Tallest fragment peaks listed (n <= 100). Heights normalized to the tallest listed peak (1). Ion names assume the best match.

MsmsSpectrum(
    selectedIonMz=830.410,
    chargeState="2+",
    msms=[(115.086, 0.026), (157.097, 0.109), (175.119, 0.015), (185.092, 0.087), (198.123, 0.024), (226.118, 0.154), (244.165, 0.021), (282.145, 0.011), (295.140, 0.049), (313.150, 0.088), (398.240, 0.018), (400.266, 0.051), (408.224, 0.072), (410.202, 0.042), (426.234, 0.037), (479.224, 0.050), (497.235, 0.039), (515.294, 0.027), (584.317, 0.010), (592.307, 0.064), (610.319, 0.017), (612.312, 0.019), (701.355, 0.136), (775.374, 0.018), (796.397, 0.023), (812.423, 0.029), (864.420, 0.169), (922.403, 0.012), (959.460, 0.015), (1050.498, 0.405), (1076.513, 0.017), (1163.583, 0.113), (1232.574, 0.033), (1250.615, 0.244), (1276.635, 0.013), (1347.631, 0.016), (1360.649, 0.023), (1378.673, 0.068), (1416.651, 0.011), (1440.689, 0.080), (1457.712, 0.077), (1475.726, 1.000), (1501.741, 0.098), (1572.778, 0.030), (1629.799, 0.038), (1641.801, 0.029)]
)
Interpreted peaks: 157.097 a2, 185.092 b2, 198.123 int(PQ-28), 226.118 int(PQ), 244.165 y2, 282.145 b3, 295.140 int(PQS-18), 313.150 int(PQS), 400.266 y3, 410.202 b4, 426.234 int(PQSI), 479.224 b5-18, 497.235 b5, 515.294 y4, 592.307 b6-18, 610.319 b6, 612.312 int(PQSIW), 701.355 y6, 775.374 int(PQSIWY), 796.397 b7, 864.420 y7, 959.460 b8, 1050.498 y8, 1163.583 y9, 1250.615 y10, 1378.673 y11, 1416.651 b12, 1457.712 y12-18, 1475.726 y12
Suggested sequence: (+26)-SAPQSIWYGEDRPK (60%)
Neutral mass: 1658.805 Da

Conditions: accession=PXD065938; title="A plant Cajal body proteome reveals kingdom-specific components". The sample was sourced from Nicotiana benthamiana. Experimental condition: material: leaf nuclear fractions and isolated Cajal bodies; extract: fluorescence-activated sorted nuclei and particles, crosslink reversed; method: label-free, Orbitrap Exploris 480, top20 HCD; pooled peak list. Cleaved with trypsin. Fragment peaks have been charge-reduced to 1+ wherever their charge could be determined.